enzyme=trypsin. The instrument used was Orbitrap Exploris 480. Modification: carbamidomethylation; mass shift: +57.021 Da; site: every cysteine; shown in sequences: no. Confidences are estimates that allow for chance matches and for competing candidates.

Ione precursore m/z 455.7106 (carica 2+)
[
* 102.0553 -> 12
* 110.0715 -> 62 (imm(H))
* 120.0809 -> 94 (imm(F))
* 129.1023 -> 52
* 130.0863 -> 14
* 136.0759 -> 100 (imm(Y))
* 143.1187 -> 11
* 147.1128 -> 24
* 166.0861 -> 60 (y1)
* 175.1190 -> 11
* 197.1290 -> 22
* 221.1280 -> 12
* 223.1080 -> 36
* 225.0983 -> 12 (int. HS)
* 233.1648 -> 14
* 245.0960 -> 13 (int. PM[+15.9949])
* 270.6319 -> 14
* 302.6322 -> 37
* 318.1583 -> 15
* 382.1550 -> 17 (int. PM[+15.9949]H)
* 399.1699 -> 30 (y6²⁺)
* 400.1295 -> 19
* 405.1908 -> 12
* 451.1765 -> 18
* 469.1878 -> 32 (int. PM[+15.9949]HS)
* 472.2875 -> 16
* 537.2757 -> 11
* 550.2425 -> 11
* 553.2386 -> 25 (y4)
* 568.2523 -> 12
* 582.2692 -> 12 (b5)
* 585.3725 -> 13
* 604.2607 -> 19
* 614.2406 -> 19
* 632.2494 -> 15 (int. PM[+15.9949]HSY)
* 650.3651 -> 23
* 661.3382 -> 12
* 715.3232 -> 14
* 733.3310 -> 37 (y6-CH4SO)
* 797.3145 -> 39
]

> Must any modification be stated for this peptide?
Yes. To be listed: oxidation on M3.

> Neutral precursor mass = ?
909.407 Da, calculated as (m/z − 1.00728) × 2.

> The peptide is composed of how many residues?
7 residues in total.

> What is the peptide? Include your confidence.
IPM[+15.9949]HSYF
Match confidence: probable
Next best: n/a

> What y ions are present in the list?
y1, y4 and y6.